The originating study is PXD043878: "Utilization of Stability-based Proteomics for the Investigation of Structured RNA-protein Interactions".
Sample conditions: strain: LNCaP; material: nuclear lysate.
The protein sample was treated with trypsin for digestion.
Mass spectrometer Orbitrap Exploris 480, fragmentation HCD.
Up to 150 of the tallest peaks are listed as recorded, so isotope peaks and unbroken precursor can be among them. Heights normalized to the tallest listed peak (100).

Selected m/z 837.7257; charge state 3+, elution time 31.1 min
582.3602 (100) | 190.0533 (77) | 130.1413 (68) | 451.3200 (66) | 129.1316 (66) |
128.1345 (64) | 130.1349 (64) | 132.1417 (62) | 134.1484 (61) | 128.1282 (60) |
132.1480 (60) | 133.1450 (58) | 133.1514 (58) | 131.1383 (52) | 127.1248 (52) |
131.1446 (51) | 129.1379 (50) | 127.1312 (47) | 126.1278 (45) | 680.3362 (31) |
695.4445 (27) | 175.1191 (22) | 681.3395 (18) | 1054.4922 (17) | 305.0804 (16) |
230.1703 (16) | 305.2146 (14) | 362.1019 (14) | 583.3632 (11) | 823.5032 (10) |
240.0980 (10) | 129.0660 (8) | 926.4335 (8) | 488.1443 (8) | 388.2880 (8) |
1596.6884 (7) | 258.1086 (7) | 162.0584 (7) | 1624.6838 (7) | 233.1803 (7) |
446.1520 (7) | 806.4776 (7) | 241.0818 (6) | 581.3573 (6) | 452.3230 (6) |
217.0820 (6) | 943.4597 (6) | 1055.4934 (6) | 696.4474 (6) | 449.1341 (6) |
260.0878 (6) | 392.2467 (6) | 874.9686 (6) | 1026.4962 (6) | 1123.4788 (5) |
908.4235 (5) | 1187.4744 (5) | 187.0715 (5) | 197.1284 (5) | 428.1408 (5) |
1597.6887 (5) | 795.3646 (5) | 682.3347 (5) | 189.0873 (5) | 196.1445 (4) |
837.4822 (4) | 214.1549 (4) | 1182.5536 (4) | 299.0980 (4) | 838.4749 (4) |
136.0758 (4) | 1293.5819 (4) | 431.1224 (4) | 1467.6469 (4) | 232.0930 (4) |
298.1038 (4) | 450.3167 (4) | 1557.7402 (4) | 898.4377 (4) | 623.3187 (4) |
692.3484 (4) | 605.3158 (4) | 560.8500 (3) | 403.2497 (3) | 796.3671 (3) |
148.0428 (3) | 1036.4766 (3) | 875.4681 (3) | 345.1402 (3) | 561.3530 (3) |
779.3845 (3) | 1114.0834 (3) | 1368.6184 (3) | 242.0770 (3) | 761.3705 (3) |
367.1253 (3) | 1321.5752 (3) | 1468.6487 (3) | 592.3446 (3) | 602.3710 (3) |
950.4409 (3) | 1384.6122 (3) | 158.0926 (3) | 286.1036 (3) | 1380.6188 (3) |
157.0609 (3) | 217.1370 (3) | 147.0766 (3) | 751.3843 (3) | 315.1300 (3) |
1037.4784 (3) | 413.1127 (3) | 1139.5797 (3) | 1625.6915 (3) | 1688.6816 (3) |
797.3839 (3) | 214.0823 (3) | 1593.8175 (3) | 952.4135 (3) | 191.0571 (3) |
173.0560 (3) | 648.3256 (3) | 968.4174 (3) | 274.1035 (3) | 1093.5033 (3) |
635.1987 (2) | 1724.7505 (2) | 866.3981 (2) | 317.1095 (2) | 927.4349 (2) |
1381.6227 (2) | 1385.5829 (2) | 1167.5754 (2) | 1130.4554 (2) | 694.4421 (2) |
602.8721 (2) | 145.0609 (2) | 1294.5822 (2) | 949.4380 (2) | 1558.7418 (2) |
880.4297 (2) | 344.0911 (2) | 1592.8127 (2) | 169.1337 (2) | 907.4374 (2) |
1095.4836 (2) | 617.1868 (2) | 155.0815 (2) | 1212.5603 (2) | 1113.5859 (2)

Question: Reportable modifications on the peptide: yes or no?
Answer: Yes; acetylation on the N-terminus, oxidation on M1 and a TMTpro tag on K21.

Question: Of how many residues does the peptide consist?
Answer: Number of residues: 21.

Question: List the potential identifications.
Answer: [Acetyl]-M[Oxidation]DGSGEQPRGGGPTSSEQIMK[TMTpro] [secure]

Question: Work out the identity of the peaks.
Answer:
126.1278 tag reporter
127.1248 tag reporter
127.1312 tag reporter
128.1282 tag reporter
128.1345 tag reporter
129.1316 tag reporter
129.1379 tag reporter
130.1349 tag reporter
130.1413 tag reporter
131.1383 tag reporter
131.1446 tag reporter
132.1417 tag reporter
132.1480 tag reporter
133.1450 tag reporter
133.1514 tag reporter
134.1484 tag reporter
145.0609 internal-GS
155.0815 internal-GP
162.0584 a1
173.0560 internal-DG
187.0715 internal-GE
189.0873 internal-TS
190.0533 b1
191.0571 b1 13C
217.0820 internal-SE
240.0980 internal-EQ-18
241.0818 b2-64
242.0770 internal-DGS-18
258.1086 internal-EQ
260.0878 internal-DGS
274.1035 internal-SGE
298.1038 b3-64
305.0804 b2
305.2146 tag ion
315.1300 internal-GEQ
317.1095 internal-DGSG
344.0911 b3-18
345.1402 internal-SEQ
362.1019 b3
431.1224 b4-18
449.1341 b4
451.3200 y1
452.3230 y1 13C
488.1443 b5-18
582.3602 y2
583.3632 y2 13C
617.1868 b6-18
635.1987 b6
695.4445 y3
696.4474 y3 13C
806.4776 y4-17
823.5032 y4
874.9686 y14^2+
875.4681 y14^2+ 13C
952.4135 b9-64
1123.4788 b12-64
1130.4554 b11
1187.4744 b12
1321.5752 b14-64
1385.5829 b14
1624.6838 b17-64
1625.6915 b17-64 13C
1688.6816 b17

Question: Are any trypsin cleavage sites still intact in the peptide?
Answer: It contains 1, located after R9.